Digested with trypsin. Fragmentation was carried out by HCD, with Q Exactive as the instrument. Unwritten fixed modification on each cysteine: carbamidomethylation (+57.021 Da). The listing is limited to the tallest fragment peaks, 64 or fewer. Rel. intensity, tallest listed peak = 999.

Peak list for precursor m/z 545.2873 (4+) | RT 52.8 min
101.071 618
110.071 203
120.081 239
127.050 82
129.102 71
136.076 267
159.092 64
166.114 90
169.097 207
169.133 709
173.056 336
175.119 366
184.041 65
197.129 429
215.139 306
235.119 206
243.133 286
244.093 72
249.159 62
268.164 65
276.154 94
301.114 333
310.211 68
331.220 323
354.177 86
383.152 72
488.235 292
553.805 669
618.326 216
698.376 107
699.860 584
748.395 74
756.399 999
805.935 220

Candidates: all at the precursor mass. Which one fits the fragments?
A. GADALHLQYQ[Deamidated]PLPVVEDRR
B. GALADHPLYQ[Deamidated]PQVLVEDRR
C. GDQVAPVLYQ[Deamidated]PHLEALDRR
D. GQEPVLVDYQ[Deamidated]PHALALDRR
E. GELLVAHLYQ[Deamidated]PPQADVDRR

C, that is, GDQVAPVLYQ[Deamidated]PHLEALDRR. Tally of matched b and y ions: 4 for A, 3 for B, 10 for C, 3 for D and 3 for E.

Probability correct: 98%
Ion assignments: 101.071 Imm-Q, 110.071 Imm-H, 136.076 Imm-Y, 166.114 y2^2, 169.097 internal AP, 169.133 internal PV-28, 173.056 b2, 175.119 y1, 197.129 internal PV, 215.139 internal LE-28, 235.119 internal PH, 243.133 internal LE, 244.093 internal DQ, 268.164 internal VAP, 301.114 b3, 310.211 internal PVL, 331.220 y2, 383.152 b4-17, 553.805 y9^2, 618.326 y10^2, 699.860 y11^2, 756.399 y12^2, 805.935 y13^2